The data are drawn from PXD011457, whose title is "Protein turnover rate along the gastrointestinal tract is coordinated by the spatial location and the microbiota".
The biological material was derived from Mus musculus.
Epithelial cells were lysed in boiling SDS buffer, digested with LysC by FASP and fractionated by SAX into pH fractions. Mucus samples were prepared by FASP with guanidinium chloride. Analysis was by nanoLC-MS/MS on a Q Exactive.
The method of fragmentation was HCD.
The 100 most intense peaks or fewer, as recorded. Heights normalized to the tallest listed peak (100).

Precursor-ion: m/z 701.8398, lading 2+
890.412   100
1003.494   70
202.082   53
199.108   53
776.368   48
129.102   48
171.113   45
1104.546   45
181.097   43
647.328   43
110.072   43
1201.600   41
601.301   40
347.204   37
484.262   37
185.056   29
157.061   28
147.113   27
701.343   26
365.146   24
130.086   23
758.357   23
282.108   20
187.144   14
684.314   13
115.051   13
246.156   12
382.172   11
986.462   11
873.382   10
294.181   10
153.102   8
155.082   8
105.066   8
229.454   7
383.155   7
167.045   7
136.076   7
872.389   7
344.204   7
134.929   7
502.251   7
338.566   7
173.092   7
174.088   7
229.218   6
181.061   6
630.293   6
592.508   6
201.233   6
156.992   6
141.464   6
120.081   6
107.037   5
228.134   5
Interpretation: SNPTLNEYHTRA (prob. 0.99)
Mods: none; Mass error: +1.0 ppm; Matched intensity: 71%; From protein: Apolipoprotein A-I (Apoa1, Q00623); Protein positions: 206-217; Neutral mass: 1401.665 Da; Peptide ends: one end was not made by the enzyme; Order not shown by the fragments: S1-N2, R11-A12
Explained peaks: 110.072 imm H, 136.076 imm Y, 171.113 internal-PT-CO, 174.088 a2, 181.097 internal-PT-H2O, 185.056 b2-NH3, 199.108 internal-PT, 202.082 b2, 228.134 internal-LN, 246.156 y2, 282.108 b3-NH3, 347.204 y3, 382.172 b4-H2O, 383.155 b4-NH3, 484.262 y4, 502.251 y8(2+), 601.301 y10(2+), 630.293 y5-NH3, 647.328 y5, 758.357 y6-H2O, 776.368 y6, 873.382 y7-NH3, 890.412 y7, 986.462 y8-NH3, 1003.494 y8, 1104.546 y9, 1201.600 y10